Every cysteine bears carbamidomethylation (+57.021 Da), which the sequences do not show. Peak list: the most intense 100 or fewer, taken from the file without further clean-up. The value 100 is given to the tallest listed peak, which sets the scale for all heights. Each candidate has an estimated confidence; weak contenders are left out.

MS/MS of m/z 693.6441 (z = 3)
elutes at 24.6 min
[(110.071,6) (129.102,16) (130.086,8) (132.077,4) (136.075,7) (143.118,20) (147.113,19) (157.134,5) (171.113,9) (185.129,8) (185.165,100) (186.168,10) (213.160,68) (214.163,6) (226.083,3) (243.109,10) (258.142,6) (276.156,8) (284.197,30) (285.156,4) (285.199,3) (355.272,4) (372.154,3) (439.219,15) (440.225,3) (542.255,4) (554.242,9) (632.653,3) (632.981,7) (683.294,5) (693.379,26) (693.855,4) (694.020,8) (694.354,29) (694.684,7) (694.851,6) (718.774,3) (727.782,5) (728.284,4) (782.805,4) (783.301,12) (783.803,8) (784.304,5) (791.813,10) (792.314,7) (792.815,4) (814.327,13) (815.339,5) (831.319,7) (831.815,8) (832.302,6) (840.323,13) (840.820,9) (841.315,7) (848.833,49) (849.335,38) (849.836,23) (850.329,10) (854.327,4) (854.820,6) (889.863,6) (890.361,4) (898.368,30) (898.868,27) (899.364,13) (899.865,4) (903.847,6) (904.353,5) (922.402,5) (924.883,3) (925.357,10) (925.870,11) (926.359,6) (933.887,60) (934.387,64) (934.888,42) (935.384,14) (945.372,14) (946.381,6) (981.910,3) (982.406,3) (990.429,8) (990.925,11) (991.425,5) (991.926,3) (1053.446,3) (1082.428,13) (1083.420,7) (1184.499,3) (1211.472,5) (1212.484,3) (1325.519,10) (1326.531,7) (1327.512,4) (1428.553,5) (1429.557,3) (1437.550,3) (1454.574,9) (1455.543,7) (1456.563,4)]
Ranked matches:
1. VLAVNQENEHMMEDYEK (very strong, 99%)
Elemental formula: C87H135N23O32S2
Bonds covered: 16 of 16
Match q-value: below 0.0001
Measured neutral mass: 2077.910 Da
Fragment annotation:
y1 +K	147.113
y2 +E	276.156
y3 +Y	439.219
y4 +D	554.242
y5 +E	683.294
y6 +M	814.327
y7 +M	945.372
y8 +H	1082.428
y9 +E	1211.472
y10 +N	1325.519
y11++ +E	727.782
y12++ +Q	791.813
y13++ +N	848.833
y14++ +V	898.368
y15++ +A	933.887
y16++ +L	990.429
b2 +VL	213.160
b3 +A	284.197
y1-H2O	129.102
y1-NH3	130.086
y2-H2O	258.142
y11-H2O++	718.774
y12-H2O++	782.805
y12-NH3++	783.301
y13-NH3++	840.323
y14-NH3++	889.863
y15-H2O++	924.883
y16-NH3++	981.910
a2	185.165
internal AV-CO	143.118
internal LA-CO	157.134
internal AV	171.113
internal LA	185.129
internal NQ	243.109
internal AVN	285.156
internal NQE	372.154
imm H	110.071
imm Y	136.075
a2 M+1	186.168
b2 M+1	214.163
b3 M+1	285.199
y3 M+1	440.225
y11++ M+1	728.284
y12-NH3++ M+1	783.803
y12-NH3++ M+2	784.304
y12++ M+1	792.314
y12++ M+2	792.815
y13-NH3++ M+1	840.820
y13-NH3++ M+2	841.315
y13++ M+1	849.335
y13++ M+2	849.836
y14-NH3++ M+1	890.361
y14++ M+1	898.868
y14++ M+2	899.364
y14++ M+3	899.865
y15++ M+1	934.387
y15++ M+2	934.888
y15++ M+3	935.384
y7 M+1	946.381
y16-NH3++ M+1	982.406
y16++ M+1	990.925
y16++ M+2	991.425
y16++ M+3	991.926
y9 M+1	1212.484
y10 M+1	1326.531

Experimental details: Organism: Scophthalmus maximus. Experimental condition: material: liver lipid droplets; time: 48 hours post-injection; treatment: PBS injection (control). Proteolysis: trypsin. How were the spectra acquired? On Q Exactive HF, using HCD.